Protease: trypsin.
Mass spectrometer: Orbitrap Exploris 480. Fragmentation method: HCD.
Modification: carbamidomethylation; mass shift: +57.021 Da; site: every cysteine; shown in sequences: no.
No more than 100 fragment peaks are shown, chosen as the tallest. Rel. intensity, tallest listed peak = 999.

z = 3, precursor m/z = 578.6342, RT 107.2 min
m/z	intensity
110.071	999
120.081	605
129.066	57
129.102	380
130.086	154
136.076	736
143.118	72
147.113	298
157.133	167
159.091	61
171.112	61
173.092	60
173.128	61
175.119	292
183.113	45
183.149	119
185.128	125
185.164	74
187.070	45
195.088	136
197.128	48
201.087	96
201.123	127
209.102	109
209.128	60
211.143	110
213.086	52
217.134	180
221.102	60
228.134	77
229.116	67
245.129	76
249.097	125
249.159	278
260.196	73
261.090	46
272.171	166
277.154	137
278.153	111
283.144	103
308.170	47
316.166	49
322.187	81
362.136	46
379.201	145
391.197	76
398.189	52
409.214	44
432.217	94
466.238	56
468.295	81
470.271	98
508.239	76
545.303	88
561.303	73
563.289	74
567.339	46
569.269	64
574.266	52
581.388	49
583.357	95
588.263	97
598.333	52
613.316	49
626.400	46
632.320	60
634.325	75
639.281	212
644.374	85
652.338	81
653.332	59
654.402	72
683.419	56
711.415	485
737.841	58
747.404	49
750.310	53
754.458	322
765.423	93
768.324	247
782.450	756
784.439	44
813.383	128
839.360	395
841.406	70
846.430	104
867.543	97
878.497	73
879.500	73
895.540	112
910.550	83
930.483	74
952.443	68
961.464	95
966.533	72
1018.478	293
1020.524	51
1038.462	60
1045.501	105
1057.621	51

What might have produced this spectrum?
LRAELAGALAEMETMK - very strong, 99%

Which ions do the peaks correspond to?
147.11 y1; 278.15 y2; 379.20 y3; 508.24 y4; 639.28 y5; 768.32 y6; 839.36 y7; 952.44 y8; 470.27 b4; 583.36 b5; 654.40 b6; 711.42 b7; 782.45 b8; 895.54 b9; 129.10 y1-H2O; 130.09 y1-NH3; 750.31 y6-H2O; 765.42 b8-NH3; 878.50 b9-NH3; 626.40 a6; 683.42 a7; 754.46 a8; 867.54 a9; 362.14 internal MET; 879.50 b9-NH3 13C

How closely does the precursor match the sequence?
Computed m/z 578.6357, giving -2.5 ppm error.